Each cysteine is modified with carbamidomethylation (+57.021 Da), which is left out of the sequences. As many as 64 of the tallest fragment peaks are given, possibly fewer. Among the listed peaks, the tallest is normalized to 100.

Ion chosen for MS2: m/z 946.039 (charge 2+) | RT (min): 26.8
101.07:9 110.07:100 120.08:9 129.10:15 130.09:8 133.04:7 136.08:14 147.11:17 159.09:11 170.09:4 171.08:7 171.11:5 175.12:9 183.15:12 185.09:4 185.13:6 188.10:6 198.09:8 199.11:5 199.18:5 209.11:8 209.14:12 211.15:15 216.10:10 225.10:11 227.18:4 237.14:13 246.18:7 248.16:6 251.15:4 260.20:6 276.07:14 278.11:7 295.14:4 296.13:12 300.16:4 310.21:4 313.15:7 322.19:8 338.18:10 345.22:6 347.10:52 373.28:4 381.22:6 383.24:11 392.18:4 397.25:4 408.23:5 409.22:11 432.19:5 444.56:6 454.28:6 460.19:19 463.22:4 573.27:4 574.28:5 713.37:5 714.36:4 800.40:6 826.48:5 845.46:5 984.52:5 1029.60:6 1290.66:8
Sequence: QSPLVSHLALYDIAHVK
Confidence in the match: 90%
Modified residues: none | Chemical formula: C87H139N23O24 | Calculated mass: 1890.0363 Da | Share of listed intensity explained: 45% | Cleavages seen: 7 of 16 | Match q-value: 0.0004 | Stretches of unproven order: Q1-S2, L4-L10, Y11-I13
Peaks accounted for:
101.07 9 a1
110.07 100 imm H
120.08 9 ?
129.10 15 y1-H2O
130.09 8 y1-NH3
133.04 7 ?
136.08 14 imm Y
147.11 17 y1
159.09 11 ?
170.09 4 ?
171.08 7 ?
171.11 5 ?
175.12 9 ?
183.15 12 ?
185.09 4 ?
185.13 6 ?
188.10 6 a2
198.09 8 b2-H2O
199.11 5 ?
199.18 5 ?
209.11 8 ?
209.14 12 ?
211.15 15 ?
216.10 10 b2
225.10 11 ?
227.18 4 ?
237.14 13 ?
246.18 7 y2
248.16 6 ?
251.15 4 ?
260.20 6 ?
276.07 14 ?
278.11 7 ?
295.14 4 b3-H2O
296.13 12 b3-NH3
300.16 4 internal-DIA
310.21 4 internal-PLV
313.15 7 b3
322.19 8 internal-HLA
338.18 10 internal-SHL
345.22 6 ?
347.10 52 ?
373.28 4 ?
381.22 6 ?
383.24 11 y3
392.18 4 internal-LYD
397.25 4 internal-SPLV
408.23 5 b4-H2O
409.22 11 ?
432.19 5 ?
444.56 6 ?
454.28 6 y4
460.19 19 ?
463.22 4 internal-ALYD
573.27 4 ?
574.28 5 ?
713.37 5 ?
714.36 4 ?
800.40 6 ?
826.48 5 ?
845.46 5 y7
984.52 5 ?
1029.60 6 ?
1290.66 8 ?

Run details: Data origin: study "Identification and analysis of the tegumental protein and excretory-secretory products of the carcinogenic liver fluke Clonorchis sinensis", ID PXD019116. Species in the dataset: Rattus norvegicus and Clonorchis sinensis. Conditions of this sample: time: adult stage. For digestion, trypsin was used. The data come from LTQ Orbitrap Elite.